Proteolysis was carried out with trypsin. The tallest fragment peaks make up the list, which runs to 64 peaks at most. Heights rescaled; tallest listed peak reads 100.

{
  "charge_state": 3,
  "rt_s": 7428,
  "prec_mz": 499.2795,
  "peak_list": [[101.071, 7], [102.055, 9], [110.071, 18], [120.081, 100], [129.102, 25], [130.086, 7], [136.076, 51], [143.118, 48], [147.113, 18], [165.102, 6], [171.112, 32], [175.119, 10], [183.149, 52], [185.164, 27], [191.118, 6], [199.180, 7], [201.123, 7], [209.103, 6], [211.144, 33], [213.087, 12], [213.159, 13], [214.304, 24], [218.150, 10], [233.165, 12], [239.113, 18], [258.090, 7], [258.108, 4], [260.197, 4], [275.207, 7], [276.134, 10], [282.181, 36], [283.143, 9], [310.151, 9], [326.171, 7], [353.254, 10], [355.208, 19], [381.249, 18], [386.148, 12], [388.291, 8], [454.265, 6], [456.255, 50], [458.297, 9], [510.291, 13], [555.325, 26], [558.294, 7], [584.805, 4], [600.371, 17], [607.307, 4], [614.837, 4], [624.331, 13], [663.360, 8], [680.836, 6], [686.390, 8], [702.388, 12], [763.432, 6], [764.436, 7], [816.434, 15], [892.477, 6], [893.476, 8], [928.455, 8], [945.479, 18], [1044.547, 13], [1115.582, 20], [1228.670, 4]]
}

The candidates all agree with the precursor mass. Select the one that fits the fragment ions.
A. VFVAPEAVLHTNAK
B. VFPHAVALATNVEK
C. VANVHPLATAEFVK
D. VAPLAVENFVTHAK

D. Matched ions (b and y): 2 for A, 1 for B, 3 for C and 16 for D.

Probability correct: 99%
Assigned peaks:
102.055 E immonium
110.071 H immonium
120.081 F immonium
129.102 y1-H2O
130.086 y1-NH3
143.118 a2
147.113 y1
171.112 b2
183.149 int PL-CO
201.123 y2-NH3
209.103 int HA
211.144 int PL
218.150 y2
239.113 int TH
282.181 int APL
310.151 int THA
353.254 a4
355.208 y3
381.249 b4
456.255 y4
510.291 int PLAVE
555.325 y5
558.294 y10^2+
614.837 y11^2+
624.331 int PLAVEN
663.360 y12^2+
702.388 y6
816.434 y7
928.455 y8-NH3
945.479 y8
1044.547 y9
1115.582 y10
1228.670 y11